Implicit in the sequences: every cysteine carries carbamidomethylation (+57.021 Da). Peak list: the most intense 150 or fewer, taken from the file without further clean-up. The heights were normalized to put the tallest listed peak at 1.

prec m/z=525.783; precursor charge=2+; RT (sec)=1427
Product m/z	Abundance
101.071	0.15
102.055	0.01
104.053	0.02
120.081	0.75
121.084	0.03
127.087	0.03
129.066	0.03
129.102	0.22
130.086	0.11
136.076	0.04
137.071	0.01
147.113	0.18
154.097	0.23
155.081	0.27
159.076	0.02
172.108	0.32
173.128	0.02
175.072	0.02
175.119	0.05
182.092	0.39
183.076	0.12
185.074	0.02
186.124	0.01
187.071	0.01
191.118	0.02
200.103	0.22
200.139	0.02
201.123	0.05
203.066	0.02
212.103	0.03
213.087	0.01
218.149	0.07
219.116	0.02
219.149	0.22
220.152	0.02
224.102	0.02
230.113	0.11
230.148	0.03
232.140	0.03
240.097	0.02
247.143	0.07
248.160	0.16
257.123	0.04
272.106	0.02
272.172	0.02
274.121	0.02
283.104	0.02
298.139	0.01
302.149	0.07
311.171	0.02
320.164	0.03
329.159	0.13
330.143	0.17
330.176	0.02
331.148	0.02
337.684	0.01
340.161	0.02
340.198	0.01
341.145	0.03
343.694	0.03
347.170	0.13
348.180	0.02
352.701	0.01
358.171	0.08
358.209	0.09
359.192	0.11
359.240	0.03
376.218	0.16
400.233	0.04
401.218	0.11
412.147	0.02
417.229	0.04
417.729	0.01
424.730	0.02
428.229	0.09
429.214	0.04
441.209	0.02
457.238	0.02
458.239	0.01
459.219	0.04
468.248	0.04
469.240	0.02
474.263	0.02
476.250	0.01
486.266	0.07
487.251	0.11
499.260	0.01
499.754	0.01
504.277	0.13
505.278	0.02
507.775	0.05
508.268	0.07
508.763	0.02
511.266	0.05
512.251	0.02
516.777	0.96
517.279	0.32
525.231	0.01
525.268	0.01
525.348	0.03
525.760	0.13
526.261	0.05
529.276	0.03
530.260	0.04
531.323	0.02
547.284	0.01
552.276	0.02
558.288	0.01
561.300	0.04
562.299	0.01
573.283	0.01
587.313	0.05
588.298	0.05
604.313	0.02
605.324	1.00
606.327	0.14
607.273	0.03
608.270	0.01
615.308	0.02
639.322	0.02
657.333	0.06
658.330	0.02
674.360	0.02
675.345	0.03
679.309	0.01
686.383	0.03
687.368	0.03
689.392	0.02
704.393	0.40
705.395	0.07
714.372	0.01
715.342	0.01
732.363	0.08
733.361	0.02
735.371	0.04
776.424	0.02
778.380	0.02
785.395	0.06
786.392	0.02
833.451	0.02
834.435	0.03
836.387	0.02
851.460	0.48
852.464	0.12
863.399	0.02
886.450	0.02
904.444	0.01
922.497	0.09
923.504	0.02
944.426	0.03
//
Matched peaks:
mz,ion
147.113,y1 +K
248.160,y2 +T
376.218,y3 +Q
504.277,y4 +Q
605.324,y5 +T
704.393,y6 +V
352.701,y6^2
851.460,y7 +F
922.497,y8 +A
200.103,b2 +QA
347.170,b3 +F
547.284,b5 +VT
675.345,b6 +Q
904.444,b8 +QT
129.102,y1-H2O
130.086,y1-NH3
230.148,y2-H2O
358.209,y3-H2O
359.192,y3-NH3
486.266,y4-H2O
487.251,y4-NH3
587.313,y5-H2O
588.298,y5-NH3
686.383,y6-H2O
687.368,y6-NH3
343.694,y6-H2O^2
833.451,y7-H2O
834.435,y7-NH3
417.229,y7-H2O^2
182.092,b2-H2O
183.076,b2-NH3
329.159,b3-H2O
330.143,b3-NH3
428.229,b4-H2O
429.214,b4-NH3
529.276,b5-H2O
530.260,b5-NH3
657.333,b6-H2O
785.395,b7-H2O
101.071,a1
172.108,a2
516.777,precursor-H2O^2
173.128,VT-CO internal
201.123,VT internal
212.103,TQ-H2O internal
219.149,FV-CO internal
230.113,TQ internal
247.143,FV internal
257.123,QQ internal
340.161,TQQ-H2O internal
358.171,TQQ internal
457.238,VTQQ internal
459.219,TQQT internal
476.250,FVTQ internal
120.081,imm. F
121.084,imm. F 13C
220.152,FV-CO internal 13C
331.148,b3-NH3 13C
417.729,y7-H2O^2 13C
458.239,VTQQ internal 13C
505.278,y4 13C
517.279,precursor-H2O^2 13C
606.327,y5 13C
658.330,b6-H2O 13C
705.395,y6 13C
786.392,b7-H2O 13C
852.464,y7 13C
923.504,y8 13C
Likeliest peptide: QAFVTQQTK
Estimated probability: 0.99
Other candidates: nothing close
Mods: none
Monoisotopic mass: 1049.5506 Da
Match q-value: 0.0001
Order not shown by the fragments: none

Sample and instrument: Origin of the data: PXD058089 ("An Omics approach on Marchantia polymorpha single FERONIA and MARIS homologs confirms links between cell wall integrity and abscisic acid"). Sample species: Marchantia polymorpha. Recorded for this sample: run type: fraction series; material: thallus with rhizoids; pooled conditions: Tak-1, Tak-2, Mpfer-1, Mpmri-1; extract: strong cation exchange fractionation; fraction: SCX fraction 5. The digesting enzyme was trypsin. Measured on Q Exactive Plus (HCD).